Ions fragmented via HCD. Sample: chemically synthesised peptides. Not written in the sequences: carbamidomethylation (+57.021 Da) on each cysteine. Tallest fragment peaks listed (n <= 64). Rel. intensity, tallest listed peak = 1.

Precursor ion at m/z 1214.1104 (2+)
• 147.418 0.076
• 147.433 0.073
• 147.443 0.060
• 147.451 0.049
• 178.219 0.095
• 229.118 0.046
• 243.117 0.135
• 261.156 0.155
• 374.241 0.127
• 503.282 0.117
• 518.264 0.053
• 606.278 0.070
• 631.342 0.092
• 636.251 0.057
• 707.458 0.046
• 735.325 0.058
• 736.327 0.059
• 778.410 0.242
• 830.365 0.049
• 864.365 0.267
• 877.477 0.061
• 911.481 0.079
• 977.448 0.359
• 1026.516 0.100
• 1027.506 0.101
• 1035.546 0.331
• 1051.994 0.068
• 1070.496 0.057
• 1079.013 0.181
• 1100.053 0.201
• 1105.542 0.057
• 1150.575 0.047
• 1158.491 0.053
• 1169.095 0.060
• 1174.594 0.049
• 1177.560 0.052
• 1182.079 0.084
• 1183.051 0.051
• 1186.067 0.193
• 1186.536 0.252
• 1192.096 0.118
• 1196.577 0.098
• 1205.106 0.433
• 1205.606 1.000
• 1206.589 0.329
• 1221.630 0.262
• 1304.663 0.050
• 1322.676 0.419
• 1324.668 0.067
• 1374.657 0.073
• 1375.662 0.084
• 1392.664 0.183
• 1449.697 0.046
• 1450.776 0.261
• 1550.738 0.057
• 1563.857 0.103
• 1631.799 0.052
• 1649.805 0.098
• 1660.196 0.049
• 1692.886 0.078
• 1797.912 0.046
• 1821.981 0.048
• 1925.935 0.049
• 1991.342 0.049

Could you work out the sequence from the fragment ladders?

The precursor, m/z 1214.1104 with charge state 2+, has neutral mass 2426.206 Da.

With water plus a proton (19.018) as the starting point, the y ladder from the C-terminus reads:
y2 261.156: +242.138 = a gap (could be E + L/I, or K + N, in either order)
y3 374.241: +113.085 = L/I
y4 503.282: +129.041 = E
y5 631.342: +128.060 = Q
y6 778.410: +147.068 = F
y7 877.477: +99.067 = V
y9 1035.546: +158.069 = a gap (could be A + S, or G + T, in either order)
y10 1221.630: +186.084 = W
y11 1322.676: +101.046 = T
y12 1450.776: +128.100 = K
y13 1563.857: +113.081 = L/I
y14 1692.886: +129.029 = E
Step from the final y ion to the whole peptide (MH+): 734.33 = a gap, not read here

b series read N-terminus first; origin at a proton (1.007):
b2 229.118: +228.111 = a gap (could be D + L/I, or E + V, or M + P, in either order)
b(n) 606.278: +377.160 = a gap, not read here
b(n) 735.325: +129.047 = E
b(n) 864.365: +129.040 = E
b(n) 977.448: +113.083 = L/I
b(n) 1105.542: +128.094 = K
b(n) 1206.589: +101.047 = T
b(n) 1392.664: +186.075 = W
b(n) 1449.697: +57.033 = G
b(n) 1550.738: +101.041 = T
b(n) 1649.805: +99.067 = V

What the steps support is {228.111}{377.160}EELKTWGTVFQEL{242.138}; they leave the rest open. L is written for L/I.

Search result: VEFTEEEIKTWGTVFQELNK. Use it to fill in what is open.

- VE: calculated 228.111, observed 228.111
- FTE: calculated 377.159, observed 377.160
- NK: calculated 242.138, observed 242.138
Calculated mass 2426.201 Da; observed 2426.206 Da.

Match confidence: high
Ions assigned:
  229.118 b2
  261.156 y2
  374.241 y3
  503.282 y4
  518.264 internal FQEL
  606.278 b5
  631.342 y5
  735.325 b6
  778.410 y6
  864.365 b7
  877.477 y7
  911.481 y15++
  977.448 b8
  1026.516 y17++
  1035.546 y9
  1100.053 y18++
  1105.542 b9
  1205.106 p-H2O++
  1205.606 p-NH3++
  1206.589 b10
  1221.630 y10
  1304.663 y11-H2O
  1322.676 y11
  1374.657 b11-H2O
  1375.662 b11-H2O isotope
  1392.664 b11
  1449.697 b12
  1450.776 y12
  1550.738 b13
  1563.857 y13
  1631.799 b14-H2O
  1649.805 b14
  1692.886 y14